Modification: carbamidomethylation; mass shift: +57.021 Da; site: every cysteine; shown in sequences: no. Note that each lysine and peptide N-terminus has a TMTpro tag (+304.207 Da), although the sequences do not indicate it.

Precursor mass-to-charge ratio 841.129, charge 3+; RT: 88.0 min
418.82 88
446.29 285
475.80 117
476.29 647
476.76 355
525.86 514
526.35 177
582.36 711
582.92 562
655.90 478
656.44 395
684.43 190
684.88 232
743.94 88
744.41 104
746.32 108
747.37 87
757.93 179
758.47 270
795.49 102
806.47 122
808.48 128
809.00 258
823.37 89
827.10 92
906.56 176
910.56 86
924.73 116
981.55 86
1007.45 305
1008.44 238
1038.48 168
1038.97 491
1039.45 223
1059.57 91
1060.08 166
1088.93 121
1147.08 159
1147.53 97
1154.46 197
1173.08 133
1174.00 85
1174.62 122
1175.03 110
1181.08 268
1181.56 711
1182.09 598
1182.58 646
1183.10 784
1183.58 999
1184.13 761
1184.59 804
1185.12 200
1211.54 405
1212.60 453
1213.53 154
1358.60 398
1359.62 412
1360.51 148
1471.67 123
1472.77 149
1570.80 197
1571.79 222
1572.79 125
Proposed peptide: VKDVIFGFTCANDVTAR (0.99)
Mods: only the fixed ones | Formula: C100[13C]14H183N25[15N]4O32S | Theoretical neutral mass: 2520.3656 Da | Explained intensity: 37% | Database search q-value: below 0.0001 | Protein match: 5-carboxymethyl-2-hydroxymuconate delta-isomerase (KY5_5724, A0A291QGK8) | Species: Streptomyces formicae | Precursor neutral mass: 2520.365 Da | Residues whose order the peaks leave open: A11-D13, V14-A16
Peak labels:
446.29: y4
746.32: y7
906.56: y8
1007.45: y9
1154.46: y10
1211.54: y11
1358.60: y12
1471.67: y13
1570.80: y14
1059.57: y16^2
418.82: b2^2
476.29: b3^2
525.86: b4^2
582.36: b5^2
655.90: b6^2
684.43: b7^2
757.93: b8^2
1038.97: b13^2
1174.62: b16^2
808.48: b9^2 or a2
1008.44: y9 iso1
1359.62: y12 iso1
1571.79: y14 iso1

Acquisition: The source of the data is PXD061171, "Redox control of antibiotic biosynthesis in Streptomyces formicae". The sample material stems from Streptomyces formicae. Conditions of this sample: material: whole-cell biomass; medium: SFM agar; time: 5 days growth. Protease used: trypsin. Instrument: Orbitrap Eclipse; fragmentation: CID. Expect fragment mass errors of up to 0.5 m/z.